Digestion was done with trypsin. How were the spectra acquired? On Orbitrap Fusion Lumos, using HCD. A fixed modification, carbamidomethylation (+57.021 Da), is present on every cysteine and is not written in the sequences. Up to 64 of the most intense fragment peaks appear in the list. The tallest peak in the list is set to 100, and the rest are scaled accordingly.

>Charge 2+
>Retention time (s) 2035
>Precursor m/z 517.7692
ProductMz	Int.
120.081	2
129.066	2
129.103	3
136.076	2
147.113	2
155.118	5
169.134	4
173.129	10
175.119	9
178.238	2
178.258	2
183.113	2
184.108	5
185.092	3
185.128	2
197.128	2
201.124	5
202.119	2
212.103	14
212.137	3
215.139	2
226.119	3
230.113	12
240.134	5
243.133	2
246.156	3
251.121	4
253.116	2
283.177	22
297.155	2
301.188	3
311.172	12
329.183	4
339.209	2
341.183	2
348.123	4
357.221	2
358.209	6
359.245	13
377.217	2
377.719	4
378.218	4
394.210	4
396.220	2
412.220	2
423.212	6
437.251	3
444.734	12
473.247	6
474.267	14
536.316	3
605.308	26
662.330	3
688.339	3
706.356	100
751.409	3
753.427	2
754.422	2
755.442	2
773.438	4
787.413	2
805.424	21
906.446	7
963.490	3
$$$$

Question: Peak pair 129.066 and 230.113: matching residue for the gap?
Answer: That is a gap of 101.047, so it matches threonine (T) (residue mass 101.048).

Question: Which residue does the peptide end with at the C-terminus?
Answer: Arginine (R).

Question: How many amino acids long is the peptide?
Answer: 10 residues.

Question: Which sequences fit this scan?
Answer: AGTVTMDIAR
Assignment confidence: 99%

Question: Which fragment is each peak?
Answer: 129.066 is b2, 173.129 is TV-CO internal, 175.119 is y1, 183.113 is TV-H2O internal, 185.128 is IA internal, 201.124 is TV internal, 202.119 is a3, 212.103 is b3-H2O, 230.113 is b3, 246.156 is y2, 301.188 is a4, 311.172 is b4-H2O, 329.183 is b4, 348.123 is TMD internal, 359.245 is y3, 394.210 is y7-H2O++, 412.220 is b5-H2O, 444.734 is y8-H2O++, 473.247 is y9-H2O++, 474.267 is y4, 605.308 is y5, 688.339 is y6-H2O, 706.356 is y6, 787.413 is y7-H2O, 805.424 is y7, 963.490 is y9